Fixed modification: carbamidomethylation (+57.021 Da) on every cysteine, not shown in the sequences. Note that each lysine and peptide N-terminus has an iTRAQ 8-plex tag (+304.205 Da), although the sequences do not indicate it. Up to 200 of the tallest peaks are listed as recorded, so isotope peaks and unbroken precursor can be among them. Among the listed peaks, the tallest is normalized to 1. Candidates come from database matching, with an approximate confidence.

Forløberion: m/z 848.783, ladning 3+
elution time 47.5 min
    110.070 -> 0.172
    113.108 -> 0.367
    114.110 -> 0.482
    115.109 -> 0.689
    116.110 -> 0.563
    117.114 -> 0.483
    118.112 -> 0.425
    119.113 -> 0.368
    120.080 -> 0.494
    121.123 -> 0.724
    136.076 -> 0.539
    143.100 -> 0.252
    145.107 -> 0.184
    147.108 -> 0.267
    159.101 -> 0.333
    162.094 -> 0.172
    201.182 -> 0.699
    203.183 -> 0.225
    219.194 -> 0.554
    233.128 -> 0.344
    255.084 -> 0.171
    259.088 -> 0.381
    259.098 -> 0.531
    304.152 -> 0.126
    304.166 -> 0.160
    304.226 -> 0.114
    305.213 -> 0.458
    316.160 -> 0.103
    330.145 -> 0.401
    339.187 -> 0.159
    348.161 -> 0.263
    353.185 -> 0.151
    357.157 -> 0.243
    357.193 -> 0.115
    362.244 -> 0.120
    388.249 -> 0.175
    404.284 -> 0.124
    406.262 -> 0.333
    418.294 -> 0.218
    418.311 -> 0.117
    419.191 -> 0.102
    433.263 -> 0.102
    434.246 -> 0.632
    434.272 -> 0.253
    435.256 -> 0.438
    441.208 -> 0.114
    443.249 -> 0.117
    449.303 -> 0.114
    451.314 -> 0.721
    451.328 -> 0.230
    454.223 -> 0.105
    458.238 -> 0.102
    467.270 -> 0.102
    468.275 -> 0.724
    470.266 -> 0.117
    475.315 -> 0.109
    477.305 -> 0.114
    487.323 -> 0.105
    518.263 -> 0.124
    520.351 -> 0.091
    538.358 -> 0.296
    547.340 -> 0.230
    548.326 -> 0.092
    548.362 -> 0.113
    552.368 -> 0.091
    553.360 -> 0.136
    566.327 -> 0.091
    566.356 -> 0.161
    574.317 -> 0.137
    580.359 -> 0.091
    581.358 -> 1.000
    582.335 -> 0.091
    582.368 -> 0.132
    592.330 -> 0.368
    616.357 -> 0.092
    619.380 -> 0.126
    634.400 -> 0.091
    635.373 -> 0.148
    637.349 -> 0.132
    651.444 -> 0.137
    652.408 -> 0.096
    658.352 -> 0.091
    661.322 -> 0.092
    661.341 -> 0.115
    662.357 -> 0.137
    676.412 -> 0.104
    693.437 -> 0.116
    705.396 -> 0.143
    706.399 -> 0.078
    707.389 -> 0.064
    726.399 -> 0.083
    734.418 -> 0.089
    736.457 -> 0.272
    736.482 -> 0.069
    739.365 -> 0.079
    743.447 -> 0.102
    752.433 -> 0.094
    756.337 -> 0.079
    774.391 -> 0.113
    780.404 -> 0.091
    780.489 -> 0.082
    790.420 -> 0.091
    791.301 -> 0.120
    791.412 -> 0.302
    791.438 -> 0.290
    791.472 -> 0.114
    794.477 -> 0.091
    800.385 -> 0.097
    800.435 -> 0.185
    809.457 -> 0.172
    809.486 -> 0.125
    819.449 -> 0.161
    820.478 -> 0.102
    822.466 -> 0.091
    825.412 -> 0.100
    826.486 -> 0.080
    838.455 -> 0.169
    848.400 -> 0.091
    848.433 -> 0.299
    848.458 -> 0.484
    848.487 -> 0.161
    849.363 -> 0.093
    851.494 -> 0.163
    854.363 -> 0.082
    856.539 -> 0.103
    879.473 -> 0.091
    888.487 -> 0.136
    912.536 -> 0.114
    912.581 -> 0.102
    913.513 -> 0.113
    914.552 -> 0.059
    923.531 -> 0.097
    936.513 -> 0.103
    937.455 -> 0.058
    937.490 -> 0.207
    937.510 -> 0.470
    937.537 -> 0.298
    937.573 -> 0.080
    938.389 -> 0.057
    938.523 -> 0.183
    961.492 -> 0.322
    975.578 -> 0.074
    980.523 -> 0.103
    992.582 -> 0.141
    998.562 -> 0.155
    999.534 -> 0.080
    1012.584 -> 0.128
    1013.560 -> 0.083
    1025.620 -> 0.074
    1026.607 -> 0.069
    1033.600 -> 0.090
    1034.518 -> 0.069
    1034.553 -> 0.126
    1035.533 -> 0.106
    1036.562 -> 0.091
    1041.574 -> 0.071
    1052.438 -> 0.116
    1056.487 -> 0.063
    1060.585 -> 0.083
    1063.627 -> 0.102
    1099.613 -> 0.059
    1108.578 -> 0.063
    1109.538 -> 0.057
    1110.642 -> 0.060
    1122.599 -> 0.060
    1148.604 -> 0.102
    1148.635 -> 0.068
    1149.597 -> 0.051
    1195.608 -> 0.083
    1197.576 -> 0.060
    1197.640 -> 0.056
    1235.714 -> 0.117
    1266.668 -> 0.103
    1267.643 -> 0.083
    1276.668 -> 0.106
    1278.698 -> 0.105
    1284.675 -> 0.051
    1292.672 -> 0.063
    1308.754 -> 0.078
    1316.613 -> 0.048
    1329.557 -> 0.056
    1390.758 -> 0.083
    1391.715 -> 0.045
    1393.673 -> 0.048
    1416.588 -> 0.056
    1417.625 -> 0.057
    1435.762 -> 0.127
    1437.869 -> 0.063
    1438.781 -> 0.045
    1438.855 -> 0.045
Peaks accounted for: y1 +K at 451.314 | y2 +D at 566.356 | y4 +GL at 736.457 | y5 +D at 851.494 | y6 +F at 998.562 | b1 +Y at 468.275 | b2 +I at 581.358 | b4 +PM at 809.457 | b5 +Q at 937.510 | b6 +P at 1034.553 | b7 +Y at 1197.640 | b8 +S at 1284.675 | y2-H2O at 548.326 | y6-H2O at 980.523 | b4-H2O at 791.438 | b8-H2O at 1266.668 | b8-NH3 at 1267.643 | a2 at 553.360 | internal PMQ at 357.157 | internal VFDG at 419.191 | imm. Y at 136.076 | cleaved tag at 305.213 | tag reporter at 113.108 | tag reporter at 114.110 | tag reporter at 115.109 | tag reporter at 116.110 | tag reporter at 117.114 | tag reporter at 118.112 | tag reporter at 119.113 | tag reporter at 121.123
Peptide: YIPMQPYSYVFDGLDK, 99%
Modified residues: only the fixed ones | Chemical formula: C106[13C]14H178N24[15N]2O32S | Matched intensity: 31% | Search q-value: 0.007 | Protein's organism: Arachis hypogaea | Neutral mass: 2543.327 Da

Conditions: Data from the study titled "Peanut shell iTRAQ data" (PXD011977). Biological source: Arachis hypogaea. Sample conditions: run type: fraction series; material: shell; extract: high-pH reversed-phase peptide fraction; itraq channels: mixed treatment conditions. Proteolysis: trypsin. What were the spectra measured on? TripleTOF 5600.